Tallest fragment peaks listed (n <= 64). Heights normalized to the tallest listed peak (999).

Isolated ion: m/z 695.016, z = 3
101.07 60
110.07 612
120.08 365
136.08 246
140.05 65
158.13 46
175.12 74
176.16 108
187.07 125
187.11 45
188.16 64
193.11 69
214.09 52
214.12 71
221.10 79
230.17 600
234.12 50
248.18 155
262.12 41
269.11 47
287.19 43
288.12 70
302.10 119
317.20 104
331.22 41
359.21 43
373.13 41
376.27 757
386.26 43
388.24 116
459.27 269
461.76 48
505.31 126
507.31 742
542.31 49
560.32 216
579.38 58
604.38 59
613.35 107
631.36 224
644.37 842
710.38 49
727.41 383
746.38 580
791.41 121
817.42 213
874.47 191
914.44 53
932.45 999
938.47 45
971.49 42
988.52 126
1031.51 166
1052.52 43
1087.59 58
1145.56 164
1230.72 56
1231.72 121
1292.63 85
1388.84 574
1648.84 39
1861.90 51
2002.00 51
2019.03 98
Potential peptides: {"[TMT6plex]-SAATADADVNFM[Oxidation]HMK[TMT6plex]": "firm, 99%"}
Theoretical neutral mass: 2082.0280 Da
Share of listed intensity explained: 77%
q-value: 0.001
Protein match: VWFA domain-containing protein (NEMVEDRAFT_v1g207953, A7S7E3)
Taxon: Nematostella vectensis
Order not shown by the fragments: none
Annotated peaks:
mz,ion
110.07,Imm-H
120.08,Imm-F
187.07,AD internal
214.12,VN internal
230.17,tag ion
234.12,NF-CO internal
262.12,NF internal
269.11,HM internal
288.12,TAD internal
302.10,DAD internal
317.20,b1
373.13,ADAD internal
376.27,y1
388.24,b2
459.27,b3
507.31,y2
542.31,b4-H2O
560.32,b4
613.35,b5-H2O
631.36,b5
644.37,y3
727.41,y4-CH4SO
746.38,b6
791.41,y4
817.42,b7
874.47,y5-CH4SO
914.44,b8-H2O
932.45,b8
938.47,y5
988.52,y6-CH4SO
1031.51,b9
1052.52,y6
1087.59,y7-CH4SO
1145.56,b10
1292.63,b11

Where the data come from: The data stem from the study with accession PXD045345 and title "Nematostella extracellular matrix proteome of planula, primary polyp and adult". The origin of the sample is Nematostella vectensis. Sample details: material: decellularized mesoglea (extracellular matrix). Proteolytic enzyme: trypsin. Spectra were acquired on Q Exactive.